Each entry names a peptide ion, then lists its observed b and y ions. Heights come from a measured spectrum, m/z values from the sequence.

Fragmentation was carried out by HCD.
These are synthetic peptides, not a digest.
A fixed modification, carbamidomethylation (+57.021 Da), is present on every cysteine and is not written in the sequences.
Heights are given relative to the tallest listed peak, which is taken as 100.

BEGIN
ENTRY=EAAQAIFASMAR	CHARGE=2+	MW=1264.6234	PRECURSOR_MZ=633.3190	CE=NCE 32
Masse 175.119 Int. 7 [y(1)]
Masse 201.087 Int. 18 [b(2)]
Masse 246.156 Int. 3 [y(2)]
Masse 272.124 Int. 8 [b(3)]
Masse 377.197 Int. 5 [y(3)]
Masse 400.183 Int. 6 [b(4)]
Masse 464.229 Int. 17 [y(4)]
Masse 471.220 Int. 11 [b(5)]
Masse 535.266 Int. 29 [y(5)]
Masse 584.304 Int. 1 [b(6)]
Masse 682.334 Int. 100 [y(6)]
Masse 795.418 Int. 71 [y(7)]
Masse 866.455 Int. 82 [y(8)]
Masse 994.514 Int. 21 [y(9)]
Masse 1065.551 Int. 11 [y(10)]
END

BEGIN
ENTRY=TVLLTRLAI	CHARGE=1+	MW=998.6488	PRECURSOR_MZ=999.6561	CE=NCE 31
Masse 201.123 Int. 29 [b(2)]
Masse 314.207 Int. 72 [b(3)]
Masse 427.292 Int. 34 [b(4)]
Masse 472.324 Int. 14 [y(4)]
Masse 573.372 Int. 15 [y(5)]
Masse 684.440 Int. 100 [b(6)]
Masse 686.456 Int. 17 [y(6)]
Masse 797.524 Int. 27 [b(7)]
Masse 868.561 Int. 32 [b(8)]
END

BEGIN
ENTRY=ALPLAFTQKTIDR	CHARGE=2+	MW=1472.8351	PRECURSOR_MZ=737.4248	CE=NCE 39
Masse 175.119 Int. 81 [y(1)]
Masse 185.128 Int. 19 [b(2)]
Masse 282.181 Int. 94 [b(3)]
Masse 290.146 Int. 9 [y(2)]
Masse 395.265 Int. 5 [b(4)]
Masse 403.230 Int. 9 [y(3)]
Masse 431.243 Int. 9 [y(7)++]
Masse 466.302 Int. 3 [b(5)]
Masse 504.278 Int. 32 [y(4)]
Masse 504.777 Int. 11 [y(8)++]
Masse 540.296 Int. 25 [y(9)++]
Masse 596.838 Int. 15 [y(10)++]
Masse 632.373 Int. 32 [y(5)]
Masse 645.364 Int. 36 [y(11)++]
Masse 760.431 Int. 31 [y(6)]
Masse 861.479 Int. 74 [y(7)]
Masse 1008.547 Int. 83 [y(8)]
Masse 1079.584 Int. 100 [y(9)]
Masse 1192.668 Int. 39 [y(10)]
Masse 1289.721 Int. 40 [y(11)]
END

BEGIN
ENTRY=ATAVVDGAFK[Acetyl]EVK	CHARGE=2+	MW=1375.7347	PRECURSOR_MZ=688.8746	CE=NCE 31
Masse 147.113 Int. 3 [y(1)]
Masse 173.092 Int. 9 [b(2)]
Masse 244.129 Int. 23 [b(3)]
Masse 246.181 Int. 3 [y(2)]
Masse 343.198 Int. 30 [b(4)]
Masse 375.224 Int. 4 [y(3)]
Masse 442.266 Int. 3 [b(5)]
Masse 468.245 Int. 1 [y(8)++]
Masse 517.779 Int. 8 [y(9)++]
Masse 545.329 Int. 10 [y(4)]
Masse 692.398 Int. 7 [y(5)]
Masse 763.435 Int. 6 [y(6)]
Masse 820.456 Int. 21 [y(7)]
Masse 935.483 Int. 100 [y(8)]
Masse 1034.552 Int. 91 [y(9)]
Masse 1133.620 Int. 13 [y(10)]
Masse 1204.657 Int. 6 [y(11)]
END

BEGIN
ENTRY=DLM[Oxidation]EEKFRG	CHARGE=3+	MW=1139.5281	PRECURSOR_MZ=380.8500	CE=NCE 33
Masse 229.118 Int. 12 [b(2)]
Masse 232.140 Int. 14 [y(2)]
Masse 254.156 Int. 7 [y(4)++]
Masse 318.677 Int. 10 [y(5)++]
Masse 376.154 Int. 4 [b(3)]
Masse 379.209 Int. 70 [y(3)]
Masse 383.198 Int. 11 [y(6)++]
Masse 456.716 Int. 100 [y(7)++]
Masse 507.304 Int. 48 [y(4)]
Masse 513.258 Int. 67 [y(8)++]
Masse 636.346 Int. 50 [y(5)]
Masse 765.389 Int. 46 [y(6)]
Masse 912.424 Int. 3 [y(7)]
END

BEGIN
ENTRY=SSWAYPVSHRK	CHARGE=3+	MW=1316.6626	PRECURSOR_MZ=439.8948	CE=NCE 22
Masse 175.071 Int. 21 [b(2)]
Masse 361.151 Int. 3 [b(3)]
Masse 362.217 Int. 22 [y(6)++]
Masse 432.188 Int. 2 [b(4)]
Masse 443.748 Int. 26 [y(7)++]
Masse 479.267 Int. 60 [y(8)++]
Masse 527.305 Int. 4 [y(4)]
Masse 572.307 Int. 100 [y(9)++]
Masse 615.823 Int. 11 [y(10)++]
Masse 626.373 Int. 2 [y(5)]
Masse 723.426 Int. 12 [y(6)]
Masse 886.489 Int. 2 [y(7)]
END

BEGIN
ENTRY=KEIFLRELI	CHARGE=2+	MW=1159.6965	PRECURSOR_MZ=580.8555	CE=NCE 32
Masse 132.102 Int. 4 [y(1)]
Masse 245.186 Int. 2 [y(2)]
Masse 258.145 Int. 11 [b(2)]
Masse 371.229 Int. 10 [b(3)]
Masse 458.766 Int. 7 [b(7)++]
Masse 515.308 Int. 9 [b(8)++]
Masse 518.297 Int. 3 [b(4)]
Masse 530.330 Int. 13 [y(4)]
Masse 631.381 Int. 3 [b(5)]
Masse 643.414 Int. 20 [y(5)]
Masse 787.482 Int. 2 [b(6)]
Masse 790.482 Int. 71 [y(6)]
Masse 903.566 Int. 100 [y(7)]
Masse 916.525 Int. 5 [b(7)]
Masse 1029.609 Int. 3 [b(8)]
Masse 1032.609 Int. 88 [y(8)]
END

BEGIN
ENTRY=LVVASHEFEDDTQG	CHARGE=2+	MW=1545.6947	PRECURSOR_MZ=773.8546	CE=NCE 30
Masse 204.098 Int. 45 [y(2)]
Masse 213.160 Int. 100 [b(2)]
Masse 305.146 Int. 16 [y(3)]
Masse 312.228 Int. 21 [b(3)]
Masse 383.265 Int. 8 [b(4)]
Masse 470.297 Int. 8 [b(5)]
Masse 607.356 Int. 12 [b(6)]
Masse 621.786 Int. 10 [b(11)++]
Masse 672.309 Int. 27 [b(12)++]
Masse 736.399 Int. 35 [b(7)]
Masse 883.467 Int. 30 [b(8)]
Masse 1012.510 Int. 40 [b(9)]
Masse 1127.537 Int. 26 [b(10)]
Masse 1242.564 Int. 62 [b(11)]
Masse 1334.550 Int. 9 [y(12)]
Masse 1343.611 Int. 30 [b(12)]
END

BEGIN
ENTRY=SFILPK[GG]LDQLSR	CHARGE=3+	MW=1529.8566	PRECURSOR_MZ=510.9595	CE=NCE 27
Masse 235.108 Int. 16 [b(2)]
Masse 262.151 Int. 1 [y(2)]
Masse 348.192 Int. 10 [b(3)]
Masse 375.235 Int. 2 [y(3)]
Masse 461.276 Int. 1 [b(4)]
Masse 487.275 Int. 2 [y(7)++]
Masse 503.294 Int. 4 [y(4)]
Masse 535.801 Int. 100 [y(8)++]
Masse 592.343 Int. 25 [y(9)++]
Masse 618.321 Int. 4 [y(5)]
Masse 648.885 Int. 5 [y(10)++]
Masse 731.405 Int. 4 [y(6)]
Masse 973.543 Int. 1 [y(7)]
Masse 1070.595 Int. 6 [y(8)]
END